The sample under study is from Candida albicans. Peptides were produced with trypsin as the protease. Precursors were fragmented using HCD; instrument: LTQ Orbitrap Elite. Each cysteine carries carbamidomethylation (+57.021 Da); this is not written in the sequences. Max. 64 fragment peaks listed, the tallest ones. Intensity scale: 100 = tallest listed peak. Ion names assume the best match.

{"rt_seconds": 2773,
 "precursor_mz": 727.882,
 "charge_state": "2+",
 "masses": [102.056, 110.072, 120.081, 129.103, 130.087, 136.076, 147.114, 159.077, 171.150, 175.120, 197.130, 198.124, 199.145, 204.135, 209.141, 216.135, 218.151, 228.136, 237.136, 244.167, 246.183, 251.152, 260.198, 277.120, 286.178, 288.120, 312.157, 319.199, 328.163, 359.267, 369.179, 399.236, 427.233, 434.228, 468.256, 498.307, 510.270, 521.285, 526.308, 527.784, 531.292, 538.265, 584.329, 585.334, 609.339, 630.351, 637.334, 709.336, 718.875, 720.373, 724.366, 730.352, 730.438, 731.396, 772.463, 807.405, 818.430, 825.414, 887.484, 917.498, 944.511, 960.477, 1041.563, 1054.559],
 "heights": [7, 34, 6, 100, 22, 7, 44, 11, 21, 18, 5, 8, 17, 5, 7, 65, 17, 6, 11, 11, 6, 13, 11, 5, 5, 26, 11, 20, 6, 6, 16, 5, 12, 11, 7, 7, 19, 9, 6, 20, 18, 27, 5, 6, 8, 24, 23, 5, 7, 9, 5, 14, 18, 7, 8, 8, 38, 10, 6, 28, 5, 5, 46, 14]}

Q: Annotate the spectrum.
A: y1 147.114, y2 218.151, y3 319.199, y4 434.228, y6 630.351, y7 731.396, y8 818.430, y9 917.498, y10 1054.559, y10²⁺ 527.784, y11²⁺ 584.329, b2 159.077, b3 288.120, b5 538.265, b6 637.334, b7 724.366, b8 825.414, y1-H2O 129.103, y1-NH3 130.087, b8-H2O 807.405, a5 510.270, a6 609.339, precursor-H2O²⁺ 718.875, internal-PV 197.130, internal-HV-CO 209.141, internal-HV 237.136, internal-LH 251.152, internal-PVD 312.157, E immonium 102.056, H immonium 110.072

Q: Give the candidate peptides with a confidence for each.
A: TGELHVSTPVDTAK - near certain

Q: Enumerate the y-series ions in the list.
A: y1, y2, y3, y4, y6, y7, y8, y9, y10 and y11.

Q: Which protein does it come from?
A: Cysteine desulfurase, mitochondrial (NFS1, P87185), residues 48 to 61.

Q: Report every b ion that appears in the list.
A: b2, b3, b5, b6, b7 and b8.

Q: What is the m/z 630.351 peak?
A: m/z 630.351 corresponds to y6, i.e. the last 6 residues (PVDTAK), charge 1+.